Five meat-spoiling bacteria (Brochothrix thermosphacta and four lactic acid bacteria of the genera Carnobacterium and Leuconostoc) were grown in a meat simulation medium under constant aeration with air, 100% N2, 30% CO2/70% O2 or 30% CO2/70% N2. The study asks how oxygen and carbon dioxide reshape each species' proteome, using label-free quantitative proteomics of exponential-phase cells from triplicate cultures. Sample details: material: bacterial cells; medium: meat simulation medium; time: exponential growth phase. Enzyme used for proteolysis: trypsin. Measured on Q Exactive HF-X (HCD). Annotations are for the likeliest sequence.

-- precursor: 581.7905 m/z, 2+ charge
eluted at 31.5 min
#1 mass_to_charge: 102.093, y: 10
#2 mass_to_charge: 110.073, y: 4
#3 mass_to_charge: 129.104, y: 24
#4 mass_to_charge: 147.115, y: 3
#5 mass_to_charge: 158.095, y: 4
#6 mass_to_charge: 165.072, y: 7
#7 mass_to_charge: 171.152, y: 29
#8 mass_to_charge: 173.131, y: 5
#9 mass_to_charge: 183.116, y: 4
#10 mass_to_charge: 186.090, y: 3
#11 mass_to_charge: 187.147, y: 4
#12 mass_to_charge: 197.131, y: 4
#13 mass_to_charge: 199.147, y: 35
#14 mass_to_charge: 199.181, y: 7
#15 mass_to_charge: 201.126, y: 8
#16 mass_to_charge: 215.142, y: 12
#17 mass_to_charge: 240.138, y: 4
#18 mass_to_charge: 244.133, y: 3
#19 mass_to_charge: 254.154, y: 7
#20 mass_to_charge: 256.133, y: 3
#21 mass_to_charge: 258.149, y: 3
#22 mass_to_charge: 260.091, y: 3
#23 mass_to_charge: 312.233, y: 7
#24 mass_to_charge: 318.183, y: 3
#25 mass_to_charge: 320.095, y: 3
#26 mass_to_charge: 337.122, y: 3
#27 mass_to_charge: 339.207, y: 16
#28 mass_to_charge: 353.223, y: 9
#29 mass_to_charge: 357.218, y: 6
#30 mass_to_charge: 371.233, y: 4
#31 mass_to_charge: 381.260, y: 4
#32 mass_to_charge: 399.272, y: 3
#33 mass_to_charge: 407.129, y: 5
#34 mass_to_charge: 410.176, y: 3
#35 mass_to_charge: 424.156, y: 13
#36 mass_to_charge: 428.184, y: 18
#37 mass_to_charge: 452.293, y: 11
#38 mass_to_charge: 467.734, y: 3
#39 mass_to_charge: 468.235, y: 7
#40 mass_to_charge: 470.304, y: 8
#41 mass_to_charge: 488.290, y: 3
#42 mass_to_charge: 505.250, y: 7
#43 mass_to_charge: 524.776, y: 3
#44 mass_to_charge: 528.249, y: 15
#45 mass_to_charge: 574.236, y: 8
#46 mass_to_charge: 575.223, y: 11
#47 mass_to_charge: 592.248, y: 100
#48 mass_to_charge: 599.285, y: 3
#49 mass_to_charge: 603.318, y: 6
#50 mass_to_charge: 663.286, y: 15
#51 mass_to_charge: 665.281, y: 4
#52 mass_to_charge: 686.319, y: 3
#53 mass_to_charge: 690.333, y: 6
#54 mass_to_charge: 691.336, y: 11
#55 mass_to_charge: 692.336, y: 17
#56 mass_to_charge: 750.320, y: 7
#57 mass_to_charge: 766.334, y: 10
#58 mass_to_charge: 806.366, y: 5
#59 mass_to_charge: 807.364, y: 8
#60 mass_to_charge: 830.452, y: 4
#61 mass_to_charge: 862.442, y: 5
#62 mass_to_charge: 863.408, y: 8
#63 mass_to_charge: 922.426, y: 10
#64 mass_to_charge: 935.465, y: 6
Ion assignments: [(129.104, "y1-18"), (147.115, "y1"), (158.095, "a2"), (186.090, "b2"), (244.133, "y2-17"), (318.183, "y3"), (488.290, "y5"), (603.318, "y6"), (830.452, "y8")]
Proposed sequence: NAM[Oxidation]NIDGLGNK, probability 90%
Mods: oxidation on M3 | Chemical formula: C46H79N15O18S | Precursor mass error: +18.6 ppm | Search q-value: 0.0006 | Measured neutral mass: 1161.566 Da | Residues the ladder does not order: N1-A2, N4-I5, G7-L8, G9-N10
Another precursor seems to contribute: EIGVTC[Carbamidomethyl]PTC[Carbamidomethyl]K (2+, m/z 582.78): y4 505.250, y5 665.281, y6 766.334, y8 922.426